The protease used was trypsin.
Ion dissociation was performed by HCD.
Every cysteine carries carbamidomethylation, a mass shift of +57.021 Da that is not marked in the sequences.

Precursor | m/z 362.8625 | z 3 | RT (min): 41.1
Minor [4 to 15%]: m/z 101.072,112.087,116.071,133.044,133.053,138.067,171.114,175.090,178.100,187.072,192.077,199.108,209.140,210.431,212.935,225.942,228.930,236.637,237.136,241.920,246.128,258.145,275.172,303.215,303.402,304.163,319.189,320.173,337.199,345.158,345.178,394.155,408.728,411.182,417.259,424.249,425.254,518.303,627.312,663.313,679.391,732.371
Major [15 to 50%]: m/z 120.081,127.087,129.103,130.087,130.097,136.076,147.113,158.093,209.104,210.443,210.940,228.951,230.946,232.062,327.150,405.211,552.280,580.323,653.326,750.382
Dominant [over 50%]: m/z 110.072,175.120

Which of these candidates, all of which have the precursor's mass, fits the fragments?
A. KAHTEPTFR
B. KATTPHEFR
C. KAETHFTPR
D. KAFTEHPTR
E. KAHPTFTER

KAHPTFTER, listed as E.

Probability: 99%
Peaks accounted for:
Imm-H: 110.072
Imm-R-17: 112.087
Imm-F: 120.081
y1-17: 158.093
y1: 175.120
y2: 304.163
b3-18: 319.189
b3-17: 320.173
b3: 337.199
y3: 405.211
y4: 552.280
y5: 653.326
y6-18: 732.371
y6: 750.382